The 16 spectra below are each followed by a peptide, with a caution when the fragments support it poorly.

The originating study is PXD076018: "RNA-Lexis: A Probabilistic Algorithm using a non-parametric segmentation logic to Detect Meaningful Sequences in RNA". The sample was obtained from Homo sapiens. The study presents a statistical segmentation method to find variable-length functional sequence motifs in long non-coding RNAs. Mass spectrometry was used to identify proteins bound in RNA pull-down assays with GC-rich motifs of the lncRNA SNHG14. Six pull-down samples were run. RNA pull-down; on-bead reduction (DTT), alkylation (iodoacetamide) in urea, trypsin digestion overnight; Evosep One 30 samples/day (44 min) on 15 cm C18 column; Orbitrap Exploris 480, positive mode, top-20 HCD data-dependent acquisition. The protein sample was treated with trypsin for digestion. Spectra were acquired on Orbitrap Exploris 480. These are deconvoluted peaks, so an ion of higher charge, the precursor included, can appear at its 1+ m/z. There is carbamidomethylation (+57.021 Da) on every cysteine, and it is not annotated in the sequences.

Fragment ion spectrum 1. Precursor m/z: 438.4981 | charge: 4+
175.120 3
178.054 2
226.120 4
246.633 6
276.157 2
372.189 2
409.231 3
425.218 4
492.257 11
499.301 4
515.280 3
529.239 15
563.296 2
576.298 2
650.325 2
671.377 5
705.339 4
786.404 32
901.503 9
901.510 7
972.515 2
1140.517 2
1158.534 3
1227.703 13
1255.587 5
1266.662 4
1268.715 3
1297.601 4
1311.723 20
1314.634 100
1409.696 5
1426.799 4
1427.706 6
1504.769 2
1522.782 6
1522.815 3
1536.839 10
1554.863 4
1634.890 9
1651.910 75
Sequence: VPQAQPTKPALKSEEK (probable)
Ion assignments: 276.157 y(2) +EK, 901.503 y(8), 1227.703 y(11) +PTK, 1426.799 y(13) +AQ, 1554.863 y(14) +Q, 1651.910 y(15) +P, 1536.839 y(14)-H2O, 1634.890 y(15)-NH3, 425.218 int. PQAQ

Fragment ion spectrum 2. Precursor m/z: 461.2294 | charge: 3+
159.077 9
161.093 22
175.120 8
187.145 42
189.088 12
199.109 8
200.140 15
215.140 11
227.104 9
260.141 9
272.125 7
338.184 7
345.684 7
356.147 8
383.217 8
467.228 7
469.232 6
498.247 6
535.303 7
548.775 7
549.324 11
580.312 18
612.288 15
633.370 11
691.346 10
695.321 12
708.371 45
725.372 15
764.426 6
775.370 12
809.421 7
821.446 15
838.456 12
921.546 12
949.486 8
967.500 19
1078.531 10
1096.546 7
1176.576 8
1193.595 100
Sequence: TSPEELLNDHAR (secure)
Ion assignments: 175.120 y(1) +R, 383.217 y(3) +HA, 498.247 y(4) +D, 612.288 y(5) +N, 725.372 y(6) +L, 838.456 y(7) +L, 967.500 y(8) +E, 1096.546 y(9) +E, 548.775 y(9)^2, 1193.595 y(10) +P, 189.088 b(2) +TS, 949.486 y(8)-H2O, 1078.531 y(9)-H2O, 1176.576 y(10)-NH3, 161.093 a(2), 691.346 p^2, 199.109 int. PE-CO, 227.104 int. PE, 356.147 int. PEE, 469.232 int. PEEL

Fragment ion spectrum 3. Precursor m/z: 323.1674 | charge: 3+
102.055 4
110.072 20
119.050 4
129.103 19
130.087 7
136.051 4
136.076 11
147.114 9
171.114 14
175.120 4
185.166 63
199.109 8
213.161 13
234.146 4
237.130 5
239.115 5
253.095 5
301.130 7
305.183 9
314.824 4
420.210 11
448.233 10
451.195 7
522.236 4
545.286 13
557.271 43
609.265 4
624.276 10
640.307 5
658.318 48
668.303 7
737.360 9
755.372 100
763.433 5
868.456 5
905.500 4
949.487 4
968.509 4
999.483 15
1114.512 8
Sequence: ERHPSWR (probable)
Ion assignments: 175.120 y(1) +R, 448.233 y(3) +SW, 545.286 y(4) +P, 102.055 a(1), 110.072 immonium H

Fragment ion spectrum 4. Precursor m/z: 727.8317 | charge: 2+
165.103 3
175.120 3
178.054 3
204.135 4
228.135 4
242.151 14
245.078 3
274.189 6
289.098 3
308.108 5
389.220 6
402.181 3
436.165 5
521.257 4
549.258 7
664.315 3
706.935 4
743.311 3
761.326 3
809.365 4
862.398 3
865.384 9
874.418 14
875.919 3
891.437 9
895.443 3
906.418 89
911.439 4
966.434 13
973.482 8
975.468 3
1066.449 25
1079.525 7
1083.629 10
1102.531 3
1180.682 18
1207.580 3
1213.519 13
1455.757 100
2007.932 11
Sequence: GAIFCPPCYDVR (secure)
Ion assignments: 175.120 y(1) +R, 274.189 y(2) +V, 809.365 y(6), 906.418 y(7) +P, 1213.519 y(9) +FC, 242.151 b(3) +GAI, 389.220 b(4) +F, 1066.449 b(9)

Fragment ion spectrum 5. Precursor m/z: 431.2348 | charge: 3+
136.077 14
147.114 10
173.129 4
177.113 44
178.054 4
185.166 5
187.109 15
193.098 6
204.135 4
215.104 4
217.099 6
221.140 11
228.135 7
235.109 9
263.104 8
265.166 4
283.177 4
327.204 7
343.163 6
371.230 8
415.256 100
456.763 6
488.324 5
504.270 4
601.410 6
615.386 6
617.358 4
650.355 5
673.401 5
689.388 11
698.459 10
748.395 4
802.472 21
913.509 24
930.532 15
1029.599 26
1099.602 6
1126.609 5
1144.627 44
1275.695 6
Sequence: FDEVVSQGLLGK (probable)
Ion assignments: 147.114 y(1) +K, 204.135 y(2) +G, 615.386 y(6), 1029.599 y(10), 1144.627 y(11) +D, 263.104 b(2) +FD, 187.109 y(2)-NH3, 1126.609 y(11)-H2O, 235.109 a(2)

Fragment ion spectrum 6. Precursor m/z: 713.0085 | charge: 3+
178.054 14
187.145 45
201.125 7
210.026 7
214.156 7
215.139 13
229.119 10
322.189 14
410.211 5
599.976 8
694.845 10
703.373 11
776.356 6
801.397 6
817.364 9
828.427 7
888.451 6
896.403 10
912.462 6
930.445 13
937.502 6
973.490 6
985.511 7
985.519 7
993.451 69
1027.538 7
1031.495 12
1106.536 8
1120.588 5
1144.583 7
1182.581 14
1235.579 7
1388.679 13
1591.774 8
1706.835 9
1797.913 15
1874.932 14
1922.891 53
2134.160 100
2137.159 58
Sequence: TLSEDDLKEIPAEQMDFR (probable)
Ion assignments: 322.189 y(2) +FR, 896.403 y(7), 993.451 y(8) +P, 1106.536 y(9) +I, 1235.579 y(10) +E, 1591.774 y(13) +DLK, 1922.891 y(16) +SED, 215.139 b(2) +TL, 1031.495 b(9), 1144.583 b(10) +I, 187.145 a(2)

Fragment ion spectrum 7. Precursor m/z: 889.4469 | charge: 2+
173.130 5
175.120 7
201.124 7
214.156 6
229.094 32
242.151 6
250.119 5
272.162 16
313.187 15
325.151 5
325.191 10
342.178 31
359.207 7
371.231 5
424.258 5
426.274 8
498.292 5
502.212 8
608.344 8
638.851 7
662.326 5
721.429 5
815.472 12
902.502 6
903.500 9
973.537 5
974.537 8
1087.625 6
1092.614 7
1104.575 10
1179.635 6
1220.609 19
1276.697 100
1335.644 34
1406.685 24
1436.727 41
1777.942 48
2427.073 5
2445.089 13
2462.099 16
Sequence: NNLCPSGSNIISNLFK (probable)
Ion assignments: 608.344 y(5), 721.429 y(6) +I, 1092.614 y(10), 1179.635 y(11) +S, 1276.697 y(12) +P, 638.851 y(12)^2, 1436.727 y(13) +C, 229.094 b(2) +NN, 342.178 b(3) +L, 502.212 b(4) +C, 325.151 b(3)-NH3, 173.130 int. IS-CO, 201.124 int. IS

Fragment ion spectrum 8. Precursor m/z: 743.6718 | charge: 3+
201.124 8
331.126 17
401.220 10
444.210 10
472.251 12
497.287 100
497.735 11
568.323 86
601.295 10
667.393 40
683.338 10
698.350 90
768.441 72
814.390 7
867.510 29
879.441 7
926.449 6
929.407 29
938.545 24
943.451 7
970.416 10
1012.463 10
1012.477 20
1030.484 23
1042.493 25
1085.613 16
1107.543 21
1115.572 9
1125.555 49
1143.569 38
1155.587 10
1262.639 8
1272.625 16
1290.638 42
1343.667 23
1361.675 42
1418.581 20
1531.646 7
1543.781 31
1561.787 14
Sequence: KEDGTFYEFGEDIPEAPER (probable)
Ion assignments: 401.220 y(3) +PER, 472.251 y(4) +A, 601.295 y(5) +E, 698.350 y(6) +P, 926.449 y(8) +DI, 970.416 b(8), 1418.581 b(12), 1531.646 b(13) +I

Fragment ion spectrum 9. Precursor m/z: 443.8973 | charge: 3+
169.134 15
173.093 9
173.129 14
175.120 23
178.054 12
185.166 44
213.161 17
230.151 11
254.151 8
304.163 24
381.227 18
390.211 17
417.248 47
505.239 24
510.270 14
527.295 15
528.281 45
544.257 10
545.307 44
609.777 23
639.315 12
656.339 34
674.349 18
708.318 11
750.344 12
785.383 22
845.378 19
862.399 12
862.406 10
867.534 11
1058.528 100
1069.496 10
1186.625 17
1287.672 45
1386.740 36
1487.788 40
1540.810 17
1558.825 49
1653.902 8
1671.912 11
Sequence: ERLEQEQLER (secure)
Ion assignments: 175.120 y(1) +R, 304.163 y(2) +E, 417.248 y(3) +L, 545.307 y(4) +Q, 674.349 y(5) +E, 528.281 b(4), 656.339 b(5) +Q, 785.383 b(6) +E, 527.295 y(4)-H2O, 381.227 b(3)-H2O, 510.270 b(4)-H2O, 639.315 b(5)-NH3

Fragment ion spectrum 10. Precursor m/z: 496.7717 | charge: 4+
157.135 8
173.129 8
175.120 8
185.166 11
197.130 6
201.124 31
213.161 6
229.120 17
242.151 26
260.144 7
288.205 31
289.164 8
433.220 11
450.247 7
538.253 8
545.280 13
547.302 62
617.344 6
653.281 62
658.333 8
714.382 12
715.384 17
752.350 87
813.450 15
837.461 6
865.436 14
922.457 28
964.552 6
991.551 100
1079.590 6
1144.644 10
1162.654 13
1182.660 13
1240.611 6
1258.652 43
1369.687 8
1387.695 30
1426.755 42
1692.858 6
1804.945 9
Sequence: LKDPEKGPVPTFQPFQR (probable)
Ion assignments: 175.120 y(1) +R, 450.247 y(3) +FQ, 547.302 y(4) +P, 289.164 b(8)^3, 964.552 b(9) +V, 1162.654 b(11) +PT, 433.220 y(3)-NH3, 658.333 y(5)-NH3, 1144.644 b(11)-H2O

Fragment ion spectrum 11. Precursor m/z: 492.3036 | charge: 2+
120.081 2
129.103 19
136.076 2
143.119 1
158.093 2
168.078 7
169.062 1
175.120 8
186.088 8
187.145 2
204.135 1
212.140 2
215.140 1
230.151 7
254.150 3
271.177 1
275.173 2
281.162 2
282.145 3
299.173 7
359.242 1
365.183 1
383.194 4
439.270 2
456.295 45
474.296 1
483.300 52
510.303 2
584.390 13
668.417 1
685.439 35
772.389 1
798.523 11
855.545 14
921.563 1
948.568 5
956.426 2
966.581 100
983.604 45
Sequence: QKLASAPLR (favoured); alternatively QKLASPALR (outside chance)
Ion assignments for the leading candidate: 175.120 y(1) +R, 456.295 y(4) +APL, 855.545 y(8), 158.093 y(1)-NH3, 271.177 y(2)-NH3, 439.270 y(4)-NH3, 299.173 y(6)-NH3^2, 212.140 b(4)-H2O^2, 510.303 b(5)-H2O, 483.300 p-H2O^2, 983.604 p

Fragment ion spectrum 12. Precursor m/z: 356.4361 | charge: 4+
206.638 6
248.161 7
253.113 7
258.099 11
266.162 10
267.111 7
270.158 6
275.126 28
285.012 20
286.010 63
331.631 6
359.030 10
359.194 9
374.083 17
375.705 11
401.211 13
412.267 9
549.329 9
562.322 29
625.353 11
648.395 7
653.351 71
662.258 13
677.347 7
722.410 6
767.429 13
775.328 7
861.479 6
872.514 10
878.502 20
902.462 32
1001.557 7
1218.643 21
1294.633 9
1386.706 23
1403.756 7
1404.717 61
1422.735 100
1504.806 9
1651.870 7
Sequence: HHEEEIVHHKK (secure)
Ion assignments: 412.267 y(3) +HKK, 206.638 y(3)^2, 549.329 y(4) +H, 648.395 y(5) +V, 275.126 b(2) +HH, 267.111 b(4)^2 +EE, 662.258 b(5) +E, 331.631 b(5)^2, 775.328 b(6) +I, 872.514 y(7)-H2O, 1001.557 y(8)-H2O, 1422.735 p

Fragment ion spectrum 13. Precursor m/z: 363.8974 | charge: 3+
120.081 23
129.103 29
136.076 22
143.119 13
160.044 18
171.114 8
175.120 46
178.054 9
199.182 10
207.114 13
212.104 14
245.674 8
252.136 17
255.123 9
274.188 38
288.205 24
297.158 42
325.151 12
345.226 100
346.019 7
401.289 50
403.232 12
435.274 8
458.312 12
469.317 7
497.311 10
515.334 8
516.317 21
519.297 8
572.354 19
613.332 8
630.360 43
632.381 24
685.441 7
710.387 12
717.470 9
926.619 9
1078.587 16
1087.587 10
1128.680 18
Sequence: YKLLGGLAVR (secure)
Ion assignments: 175.120 y(1) +R, 274.188 y(2) +V, 345.226 y(3) +A, 458.312 y(4) +L, 515.334 y(5) +G, 572.354 y(6) +G, 685.441 y(7) +L, 926.619 y(9) +KL, 632.381 b(6), 136.076 immonium Y

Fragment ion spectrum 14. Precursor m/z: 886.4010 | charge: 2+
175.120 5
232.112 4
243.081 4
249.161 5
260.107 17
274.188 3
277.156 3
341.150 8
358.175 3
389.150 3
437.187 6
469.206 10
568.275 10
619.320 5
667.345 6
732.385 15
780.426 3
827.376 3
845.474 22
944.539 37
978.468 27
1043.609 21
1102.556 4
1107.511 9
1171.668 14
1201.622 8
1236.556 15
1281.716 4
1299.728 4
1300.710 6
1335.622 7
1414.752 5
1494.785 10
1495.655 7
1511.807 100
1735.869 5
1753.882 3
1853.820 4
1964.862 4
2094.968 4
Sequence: YICVEEPFDGTNTAR (secure)
Ion assignments: 175.120 y(1) +R, 619.320 y(6), 978.468 y(9) +PFD, 1107.511 y(10) +E, 1236.556 y(11) +E, 1335.622 y(12) +V, 1495.655 y(13) +C, 277.156 b(2) +YI, 437.187 b(3) +C, 249.161 a(2), 389.150 int. CVE

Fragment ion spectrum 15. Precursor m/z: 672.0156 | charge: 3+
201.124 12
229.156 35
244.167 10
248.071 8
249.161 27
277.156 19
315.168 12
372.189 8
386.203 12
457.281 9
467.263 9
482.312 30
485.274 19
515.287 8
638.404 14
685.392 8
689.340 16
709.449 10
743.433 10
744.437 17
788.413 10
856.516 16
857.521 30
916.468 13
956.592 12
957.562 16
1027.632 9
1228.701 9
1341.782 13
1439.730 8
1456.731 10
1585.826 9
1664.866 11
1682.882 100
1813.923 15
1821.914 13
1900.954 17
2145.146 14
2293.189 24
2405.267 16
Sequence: ISMPGFKGEGPEVDVNLPK (probable)
Ion assignments: 244.167 y(2) +PK, 685.392 y(6), 1585.826 y(15), 1682.882 y(16) +P, 1813.923 y(17) +M, 1900.954 y(18) +S, 201.124 b(2) +IS, 1664.866 y(16)-H2O, 315.168 int. KGE, 372.189 int. KGEG

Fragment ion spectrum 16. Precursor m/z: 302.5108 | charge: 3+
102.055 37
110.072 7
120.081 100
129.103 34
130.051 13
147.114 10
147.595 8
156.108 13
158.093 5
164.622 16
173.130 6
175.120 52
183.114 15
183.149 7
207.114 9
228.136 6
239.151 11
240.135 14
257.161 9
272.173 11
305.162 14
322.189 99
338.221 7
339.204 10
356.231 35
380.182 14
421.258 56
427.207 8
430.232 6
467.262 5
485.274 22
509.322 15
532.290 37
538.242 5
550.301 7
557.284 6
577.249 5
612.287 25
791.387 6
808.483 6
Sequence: KQVEVFR (secure)
Ion assignments: 175.120 y(1) +R, 322.189 y(2) +F, 421.258 y(3) +V, 550.301 y(4) +E, 257.161 b(2) +KQ, 356.231 b(3) +V, 485.274 b(4) +E, 158.093 y(1)-NH3, 305.162 y(2)-NH3, 532.290 y(4)-H2O, 239.151 b(2)-H2O, 240.135 b(2)-NH3, 338.221 b(3)-H2O, 339.204 b(3)-NH3, 467.262 b(4)-H2O, 228.136 int. QV, 102.055 immonium E, 120.081 immonium F